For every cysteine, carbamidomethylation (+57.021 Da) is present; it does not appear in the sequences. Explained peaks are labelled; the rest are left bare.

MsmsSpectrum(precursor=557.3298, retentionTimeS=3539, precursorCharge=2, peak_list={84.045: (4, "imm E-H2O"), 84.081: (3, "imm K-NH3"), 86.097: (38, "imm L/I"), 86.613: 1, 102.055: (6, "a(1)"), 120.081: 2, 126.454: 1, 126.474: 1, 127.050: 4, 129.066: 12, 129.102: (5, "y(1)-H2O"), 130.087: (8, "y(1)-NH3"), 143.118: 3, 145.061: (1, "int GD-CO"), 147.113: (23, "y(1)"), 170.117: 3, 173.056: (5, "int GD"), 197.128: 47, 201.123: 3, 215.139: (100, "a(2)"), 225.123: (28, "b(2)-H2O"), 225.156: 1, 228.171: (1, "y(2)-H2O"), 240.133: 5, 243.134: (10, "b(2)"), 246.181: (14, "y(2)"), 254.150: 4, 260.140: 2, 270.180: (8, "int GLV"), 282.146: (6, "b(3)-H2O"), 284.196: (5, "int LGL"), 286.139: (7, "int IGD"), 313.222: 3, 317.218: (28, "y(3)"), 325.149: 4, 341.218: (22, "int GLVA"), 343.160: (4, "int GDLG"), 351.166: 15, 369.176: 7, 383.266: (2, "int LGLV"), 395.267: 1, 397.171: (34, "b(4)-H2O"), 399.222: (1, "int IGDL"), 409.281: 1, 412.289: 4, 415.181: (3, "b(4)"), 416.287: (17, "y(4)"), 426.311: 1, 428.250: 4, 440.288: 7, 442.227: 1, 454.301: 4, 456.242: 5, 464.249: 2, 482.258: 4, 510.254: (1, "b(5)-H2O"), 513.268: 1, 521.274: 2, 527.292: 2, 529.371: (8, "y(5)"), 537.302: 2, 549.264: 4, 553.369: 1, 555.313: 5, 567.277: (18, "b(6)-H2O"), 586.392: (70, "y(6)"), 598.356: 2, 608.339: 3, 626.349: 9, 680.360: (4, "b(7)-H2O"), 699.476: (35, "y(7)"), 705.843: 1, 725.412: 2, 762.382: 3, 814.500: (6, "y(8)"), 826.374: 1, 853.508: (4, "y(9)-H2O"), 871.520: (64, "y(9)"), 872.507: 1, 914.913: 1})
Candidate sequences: {"EIGDLGLVAVK": "very high"}
Modifications: none; Mass error: +0.8 ppm; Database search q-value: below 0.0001; Order not shown by the fragments: E1-I2

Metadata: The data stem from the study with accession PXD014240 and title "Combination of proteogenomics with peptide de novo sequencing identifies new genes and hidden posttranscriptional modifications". Sample species: Sordaria macrospora. Recorded for this sample: strain: R19027 (wild type); genotype: wild type; genome: PRJNA391581; material: mycelium; time: 7 days; medium: BMM liquid medium; method: trypsin digestion, pH 8. The proteins underwent trypsin digestion.